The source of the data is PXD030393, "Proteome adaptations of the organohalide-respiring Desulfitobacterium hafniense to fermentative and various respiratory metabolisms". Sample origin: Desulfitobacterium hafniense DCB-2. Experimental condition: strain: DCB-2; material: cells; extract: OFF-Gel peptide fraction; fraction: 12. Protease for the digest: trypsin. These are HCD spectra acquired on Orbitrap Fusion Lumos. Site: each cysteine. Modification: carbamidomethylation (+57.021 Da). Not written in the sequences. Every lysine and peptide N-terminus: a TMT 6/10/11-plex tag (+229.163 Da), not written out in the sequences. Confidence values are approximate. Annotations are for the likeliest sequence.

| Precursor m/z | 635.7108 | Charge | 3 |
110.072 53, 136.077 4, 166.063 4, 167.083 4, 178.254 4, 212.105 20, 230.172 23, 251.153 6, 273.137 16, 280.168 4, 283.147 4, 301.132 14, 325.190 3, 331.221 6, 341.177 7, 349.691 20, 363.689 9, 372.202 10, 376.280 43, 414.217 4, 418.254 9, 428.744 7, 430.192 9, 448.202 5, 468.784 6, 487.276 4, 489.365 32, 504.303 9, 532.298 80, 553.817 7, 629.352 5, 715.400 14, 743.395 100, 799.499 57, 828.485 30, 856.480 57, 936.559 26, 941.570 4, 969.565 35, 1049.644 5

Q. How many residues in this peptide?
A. A total of 12 residues.

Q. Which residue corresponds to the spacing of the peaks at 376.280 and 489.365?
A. Delta = 113.085; match: leucine or isoleucine (L/I) (residue mass 113.084).

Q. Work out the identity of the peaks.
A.
376.280 y1 +K
489.365 y2 +I
799.499 y4 +YF
936.559 y5 +H
468.784 y5(2+)
1049.644 y6 +I
331.221 b1 +T
418.254 b2 +S
532.298 b3 +N
629.352 b4 +P
743.395 b5 +N
856.480 b6 +I
969.565 b7 +I
553.817 b8(2+) +H
504.303 a3
715.400 a5
828.485 a6
941.570 a7
212.105 int NP
251.153 int IH
273.137 int HY-CO
301.132 int HY
325.190 int PNI
414.217 int IHY
448.202 int HYF
110.072 imm H
136.077 imm Y
230.172 intact tag

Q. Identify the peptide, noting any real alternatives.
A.
- TSNPNIIHYFIK 99%

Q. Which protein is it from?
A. HTH OST-type domain-containing protein (Dhaf_2652, B8FW66), residues 236 to 247.

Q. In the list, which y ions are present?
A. y1, y2, y4, y5 and y6.

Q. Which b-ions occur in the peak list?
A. b1, b2, b3, b4, b5, b6, b7 and b8.

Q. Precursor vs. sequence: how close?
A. By calculation the m/z is 635.7048, which means an error of +9.4 ppm.